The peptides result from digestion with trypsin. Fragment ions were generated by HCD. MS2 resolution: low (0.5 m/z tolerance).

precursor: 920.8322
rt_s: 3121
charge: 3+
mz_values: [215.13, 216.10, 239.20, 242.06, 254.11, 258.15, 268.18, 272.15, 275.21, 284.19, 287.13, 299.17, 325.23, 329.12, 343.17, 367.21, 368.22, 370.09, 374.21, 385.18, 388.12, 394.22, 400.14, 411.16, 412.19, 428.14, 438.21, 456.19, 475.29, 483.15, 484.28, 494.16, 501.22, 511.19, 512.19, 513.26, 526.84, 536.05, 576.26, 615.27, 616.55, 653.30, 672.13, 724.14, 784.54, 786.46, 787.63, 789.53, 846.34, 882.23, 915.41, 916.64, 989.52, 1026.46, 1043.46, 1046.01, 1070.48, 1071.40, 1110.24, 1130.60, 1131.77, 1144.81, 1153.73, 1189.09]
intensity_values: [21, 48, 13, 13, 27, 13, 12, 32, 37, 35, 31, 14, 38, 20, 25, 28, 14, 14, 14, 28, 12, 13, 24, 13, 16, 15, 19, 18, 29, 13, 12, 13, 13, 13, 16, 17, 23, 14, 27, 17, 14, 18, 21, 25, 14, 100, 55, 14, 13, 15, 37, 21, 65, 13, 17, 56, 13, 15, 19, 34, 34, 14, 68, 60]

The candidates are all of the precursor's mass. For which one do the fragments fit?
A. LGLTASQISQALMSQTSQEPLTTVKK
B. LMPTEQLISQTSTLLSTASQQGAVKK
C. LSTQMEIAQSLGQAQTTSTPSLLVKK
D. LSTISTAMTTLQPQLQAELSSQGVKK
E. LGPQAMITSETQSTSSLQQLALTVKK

It's A: LGLTASQISQALMSQTSQEPLTTVKK.

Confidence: high, 99%
Peak labels: {"y2-17": 258.15, "b6(2+)": 272.15, "y2": 275.21, "b3": 284.19, "b4-18": 367.21, "y3": 374.21, "b4": 385.18, "b5-18": 438.21, "b5": 456.19, "y4": 475.29, "y13(3+)": 483.15, "y5": 576.26, "y11(2+)": 616.55, "b7-18": 653.30, "y13(2+)": 724.14, "b8": 784.54, "y7": 786.46, "y7+i": 787.63, "y14(2+)": 789.53, "y18(2+)": 989.52, "y9": 1043.46, "y19(2+)": 1046.01, "b11": 1070.48, "y10": 1130.60, "y22(2+)": 1189.09}